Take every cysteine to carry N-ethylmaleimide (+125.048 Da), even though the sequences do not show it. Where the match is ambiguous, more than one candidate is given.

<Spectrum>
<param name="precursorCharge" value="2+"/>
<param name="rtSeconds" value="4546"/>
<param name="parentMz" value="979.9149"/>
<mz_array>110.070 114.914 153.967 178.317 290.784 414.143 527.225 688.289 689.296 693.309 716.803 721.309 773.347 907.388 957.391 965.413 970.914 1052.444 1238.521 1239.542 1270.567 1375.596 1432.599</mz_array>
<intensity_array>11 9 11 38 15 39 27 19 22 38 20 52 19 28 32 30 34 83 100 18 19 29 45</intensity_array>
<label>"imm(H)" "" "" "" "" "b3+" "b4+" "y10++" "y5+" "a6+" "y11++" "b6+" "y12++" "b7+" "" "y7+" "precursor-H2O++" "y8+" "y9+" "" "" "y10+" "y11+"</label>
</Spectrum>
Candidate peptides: {"CGQLGHWSFECTGQR": "near certain"}
Mods: only the fixed ones; Monoisotopic mass: 1957.8200 Da; Bonds covered: 7 of 14; Precursor neutral mass: 1957.815 Da; Order not fixed by the main ion series: C1-Q3, F9-E10, C11-R15

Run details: The study covers Yarrowia lipolytica and Rhodotorula toruloides. The sample: strain: IFO0880; material: cells; method: label-free data-dependent acquisition, Orbitrap Fusion Lumos. Protease used: trypsin. The fragments were produced by HCD.